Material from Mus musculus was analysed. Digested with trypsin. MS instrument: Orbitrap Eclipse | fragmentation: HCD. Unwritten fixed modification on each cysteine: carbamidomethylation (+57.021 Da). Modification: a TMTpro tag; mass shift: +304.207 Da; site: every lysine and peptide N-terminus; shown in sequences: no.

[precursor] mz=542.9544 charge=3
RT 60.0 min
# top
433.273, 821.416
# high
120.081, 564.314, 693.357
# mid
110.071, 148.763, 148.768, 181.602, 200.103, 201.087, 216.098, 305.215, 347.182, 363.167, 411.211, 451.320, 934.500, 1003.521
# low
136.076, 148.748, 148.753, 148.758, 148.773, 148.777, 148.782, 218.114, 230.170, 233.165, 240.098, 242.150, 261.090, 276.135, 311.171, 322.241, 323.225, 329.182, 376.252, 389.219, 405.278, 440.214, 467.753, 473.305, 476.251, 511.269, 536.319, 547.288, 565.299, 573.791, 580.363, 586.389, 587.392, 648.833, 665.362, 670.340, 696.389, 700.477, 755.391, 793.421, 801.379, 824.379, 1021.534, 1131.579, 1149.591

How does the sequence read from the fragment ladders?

Precursor m/z 542.9544, charge 3+, neutral mass 1625.841 Da.

Starting from a proton (1.007), the b series reads from the N-terminus:
b1 433.273: +432.266 = Q with the terminal +304.21
b2 564.314: +131.041 = M
b3 693.357: +129.043 = E
b4 821.416: +128.059 = Q
b5 934.500: +113.084 = L/I
b6 1021.534: +87.034 = S
b7 1149.591: +128.057 = Q
Difference between MH+ less water and the last b ion: 459.25 = a gap of unknown composition

Sequence with mass gaps: QMEQLSQ[459.25 Da]. L stands for leucine or isoleucine, which have the same mass.

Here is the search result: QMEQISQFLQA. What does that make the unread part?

459.25 = FLQA (calculated 459.248)
Peptide mass: 1625.841 Da (calculated).

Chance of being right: 0.99
Peak identities: F immonium = 120.081 | y2-H2O+ = 200.103 | y2-NH3+ = 201.087 | SQ internal = 216.098 | y2+ = 218.114 | QI internal = 242.150 | ME internal = 261.090 | QF internal = 276.135 | cleaved tag = 305.215 | QIS-H2O internal = 311.171 | QIS internal = 329.182 | SQF internal = 363.167 | QFL internal = 389.219 | a1+ = 405.278 | b1+ = 433.273 | ISQF internal = 476.251 | a2+ = 536.319 | b2-NH3+ = 547.288 | b2+ = 564.314 | a3+ = 665.362 | b3+ = 693.357 | a4+ = 793.421 | b4+ = 821.416 | b5+ = 934.500 | b6-H2O+ = 1003.521 | b6+ = 1021.534 | b7-H2O+ = 1131.579 | b7+ = 1149.591